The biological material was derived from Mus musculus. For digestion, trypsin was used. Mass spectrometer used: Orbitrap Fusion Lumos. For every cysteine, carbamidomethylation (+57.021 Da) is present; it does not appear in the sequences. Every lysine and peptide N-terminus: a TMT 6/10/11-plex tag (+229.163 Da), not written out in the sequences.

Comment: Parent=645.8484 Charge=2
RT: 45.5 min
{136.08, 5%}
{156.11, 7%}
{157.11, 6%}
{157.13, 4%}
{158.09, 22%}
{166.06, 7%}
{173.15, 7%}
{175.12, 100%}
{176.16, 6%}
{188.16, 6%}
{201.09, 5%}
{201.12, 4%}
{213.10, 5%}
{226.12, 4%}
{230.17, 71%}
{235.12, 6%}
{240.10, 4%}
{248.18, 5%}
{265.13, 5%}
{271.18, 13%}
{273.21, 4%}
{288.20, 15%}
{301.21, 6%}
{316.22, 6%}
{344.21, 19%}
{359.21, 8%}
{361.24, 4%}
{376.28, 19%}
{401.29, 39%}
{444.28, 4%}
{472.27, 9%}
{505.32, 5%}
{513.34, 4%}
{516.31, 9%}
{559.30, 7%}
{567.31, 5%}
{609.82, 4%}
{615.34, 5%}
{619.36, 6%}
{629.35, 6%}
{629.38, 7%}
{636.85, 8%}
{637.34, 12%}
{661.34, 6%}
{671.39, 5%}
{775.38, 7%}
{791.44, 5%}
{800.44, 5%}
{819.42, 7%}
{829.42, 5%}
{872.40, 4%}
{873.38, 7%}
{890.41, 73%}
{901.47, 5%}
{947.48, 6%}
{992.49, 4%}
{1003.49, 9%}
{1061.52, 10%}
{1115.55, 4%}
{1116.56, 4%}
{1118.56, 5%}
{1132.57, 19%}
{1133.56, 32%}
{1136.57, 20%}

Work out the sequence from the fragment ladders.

Precursor at m/z 645.8484 and 2+, hence neutral mass 1289.682 Da.

Here is the y series, read from the C-terminus and starting from water plus a proton (19.018):
y1 175.12: +156.10 = R
y2 288.20: +113.08 = L/I
y3 401.29: +113.09 = L/I
y4 516.31: +115.02 = D
y? 819.42: +303.11 = an open gap
y? 947.48: +128.06 = Q
From the final y ion to the full peptide (MH+): 343.21 = N with the terminal +229.16

b series from the N-terminal end, starting value H+ (1.007):
b1 344.21: +343.20 = N with the terminal +229.16
b2 472.27: +128.06 = Q
b3 559.30: +87.03 = S
b5 775.38: +216.08 = a gap that fits D + T, or E + S (order open)
b6 890.41: +115.03 = D
b7 1003.49: +113.08 = L/I
b8 1116.56: +113.07 = L/I
Beyond the last b ion, up to the whole peptide (MH+, less water): 156.12 = R

These steps get as far as NQS{216.08}DLLR, leaving the gaps open. L = Leu or Ile.

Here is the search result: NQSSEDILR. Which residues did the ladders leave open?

216.08 = SE (calculated 216.075)
The peptide's calculated mass is 1289.678 Da.

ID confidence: 99%
Peak annotations: {"157.11": "y(1)-H2O", "158.09": "y(1)-NH3", "175.12": "y(1)", "230.17": "cleaved tag", "271.18": "y(2)-NH3", "288.20": "y(2)", "316.22": "a(1)", "344.21": "b(1)", "401.29": "y(3)", "444.28": "a(2)", "472.27": "b(2)", "516.31": "y(4)", "559.30": "b(3)", "636.85": "prec-H2O(2+)", "637.34": "prec-NH3(2+)", "775.38": "b(5)", "819.42": "y(7)", "872.40": "b(6)-H2O", "873.38": "b(6)-NH3", "890.41": "b(6)", "947.48": "y(8)", "1003.49": "b(7)", "1116.56": "b(8)"}